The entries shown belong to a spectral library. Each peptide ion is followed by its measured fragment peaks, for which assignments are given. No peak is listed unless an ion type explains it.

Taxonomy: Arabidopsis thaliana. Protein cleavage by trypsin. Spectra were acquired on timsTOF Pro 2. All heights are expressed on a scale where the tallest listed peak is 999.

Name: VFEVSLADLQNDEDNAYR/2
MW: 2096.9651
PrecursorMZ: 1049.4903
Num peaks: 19
247.1470 173 b2
348.1940 250 a3
376.1910 384 b3
387.1840 144 SLAD internal
409.2130 129 y3
544.2720 216 b5-H2O
562.2860 260 b5
638.2940 190 y5
675.3730 413 b6
746.4020 195 b7
812.3690 866 y14^2+
861.4470 462 b8
882.3560 216 y7
926.4230 134 y16^2+
996.3980 445 y8
1040.9960 267 parent-NH3^2+
1124.4470 556 y9
1352.5680 501 y11
1423.5909 999 y12
Estimated confidence: 0.99